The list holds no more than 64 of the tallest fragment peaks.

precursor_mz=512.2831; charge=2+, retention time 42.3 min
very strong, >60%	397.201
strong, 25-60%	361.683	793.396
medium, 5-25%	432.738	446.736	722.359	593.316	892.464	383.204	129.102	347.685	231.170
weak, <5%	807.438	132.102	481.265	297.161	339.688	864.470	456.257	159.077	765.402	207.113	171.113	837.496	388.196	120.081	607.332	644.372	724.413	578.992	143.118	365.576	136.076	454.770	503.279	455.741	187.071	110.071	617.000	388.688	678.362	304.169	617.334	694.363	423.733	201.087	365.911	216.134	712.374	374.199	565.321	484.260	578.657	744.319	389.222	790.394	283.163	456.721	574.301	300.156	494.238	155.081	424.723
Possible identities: {"DALRHEAVL": 0.99}
Formula: C44H74N14O14 | Calculated monoisotopic mass: 1022.5509 Da | Precursor mass error: +0.7 ppm | Backbone bonds with an ion: 8 of 8 | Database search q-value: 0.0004 | From protein: Multimerin-2 (MMRN2, Q9H8L6) | Neutral mass: 1022.552 Da | Residues whose order the peaks leave open: none
Ion assignments: immonium H 110.071, y1 132.102, int AV-CO 143.118, a2 159.077, int AV 171.113, b2 187.071, int EA 201.087, y2 231.170, b5++ 297.161, b3 300.156, b6++ 361.683, b7-H2O++ 388.196, b7-NH3++ 388.688, b7++ 397.201, b8++ 446.736, y8++ 454.770, b4 456.257, precursor-H2O++ 503.279, a5 565.321, b5 593.316, a6 694.363, b6 722.359, y6 724.413, a7 765.402, b7 793.396, y7 837.496, a8 864.470, b8 892.464

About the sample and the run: Material from Homo sapiens was analysed. A protease was not used on the sample before the peptides were measured. The mass spectrometer used was Orbitrap Fusion Lumos, with HCD as the fragmentation method.